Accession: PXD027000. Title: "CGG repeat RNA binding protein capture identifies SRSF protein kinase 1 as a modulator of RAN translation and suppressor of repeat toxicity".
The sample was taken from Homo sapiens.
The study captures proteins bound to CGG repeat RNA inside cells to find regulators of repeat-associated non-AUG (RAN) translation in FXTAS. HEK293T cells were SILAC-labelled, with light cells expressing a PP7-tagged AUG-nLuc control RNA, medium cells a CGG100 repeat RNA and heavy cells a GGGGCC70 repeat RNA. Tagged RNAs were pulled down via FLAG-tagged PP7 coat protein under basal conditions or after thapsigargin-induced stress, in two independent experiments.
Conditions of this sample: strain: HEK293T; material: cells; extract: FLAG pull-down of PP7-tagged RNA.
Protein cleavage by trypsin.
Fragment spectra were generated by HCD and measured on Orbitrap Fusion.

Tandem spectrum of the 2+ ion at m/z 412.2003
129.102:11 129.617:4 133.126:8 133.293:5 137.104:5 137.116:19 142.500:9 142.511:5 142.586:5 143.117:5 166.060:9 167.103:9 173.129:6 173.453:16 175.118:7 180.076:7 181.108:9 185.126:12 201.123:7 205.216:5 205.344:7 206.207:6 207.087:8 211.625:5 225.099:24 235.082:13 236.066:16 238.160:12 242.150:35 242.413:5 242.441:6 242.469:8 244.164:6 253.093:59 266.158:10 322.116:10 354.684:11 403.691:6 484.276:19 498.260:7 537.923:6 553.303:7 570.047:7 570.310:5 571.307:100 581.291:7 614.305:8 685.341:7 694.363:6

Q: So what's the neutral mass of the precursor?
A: 822.386 Da. Working: subtract the proton mass 1.00728 from the m/z, then multiply by 2.

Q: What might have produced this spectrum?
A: DHSLEGR(+10.01)
P(correct): 99%

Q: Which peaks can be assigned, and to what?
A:
  173.129 internal SL-CO
  185.126 y1
  201.123 internal SL
  225.099 a2
  235.082 b2-H2O
  242.150 y2
  253.093 b2
  322.116 b3-H2O
  354.684 y6++
  403.691 precursor-NH3++
  484.276 y4
  553.303 y5-H2O
  571.307 y5

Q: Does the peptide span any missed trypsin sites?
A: None were missed.

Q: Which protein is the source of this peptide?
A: Glutaminyl-peptide cyclotransferase (QPCT, Q16769), residues 286 to 292.